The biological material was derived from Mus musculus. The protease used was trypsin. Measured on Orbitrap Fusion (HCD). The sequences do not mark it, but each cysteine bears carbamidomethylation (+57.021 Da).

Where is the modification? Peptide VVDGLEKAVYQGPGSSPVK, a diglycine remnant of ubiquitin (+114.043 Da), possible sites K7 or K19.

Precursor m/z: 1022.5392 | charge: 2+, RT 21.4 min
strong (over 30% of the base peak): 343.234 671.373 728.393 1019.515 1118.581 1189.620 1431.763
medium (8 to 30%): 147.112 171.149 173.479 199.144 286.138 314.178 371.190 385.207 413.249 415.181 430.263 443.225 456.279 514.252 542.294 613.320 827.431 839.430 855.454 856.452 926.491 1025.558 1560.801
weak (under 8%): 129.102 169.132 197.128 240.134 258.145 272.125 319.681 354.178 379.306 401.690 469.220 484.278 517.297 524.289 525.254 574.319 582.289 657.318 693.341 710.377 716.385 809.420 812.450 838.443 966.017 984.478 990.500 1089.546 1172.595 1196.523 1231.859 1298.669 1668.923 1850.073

The ions y8 at 728.393, y10 at 1019.515 and y12 at 1189.620 fit K7 and not K19. The site turns out to be K7: VVDGLEK(gg)AVYQGPGSSPVK.

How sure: confident
Peak annotations:
ion	m/z
y10	1019.515
y12	1189.620
y8	728.393
y11	1118.581
y7	671.373
y3	343.234
y13	1431.763
y9-NH3	839.430
y9	856.452
b6	613.320
b4	371.190
DGL internal	286.138
a5	456.279
a2	171.149
y14	1560.801
VDGL internal	385.207
b8	926.491
b7	855.454
y4	430.263
b9	1025.558
GLEK(gg) internal	542.294
K(gg)AV internal	413.249
b2	199.144
y1	147.112
DGLE internal	415.181
EK(gg)A internal	443.225
b5	484.278
PV internal	197.128
y12-NH3	1172.595
y8-H2O	710.377
VDG internal	272.125
PV-CO internal	169.132
y5	517.297
y13++	716.385
b11-H2O	1298.669
y6	574.319
y1-H2O	129.102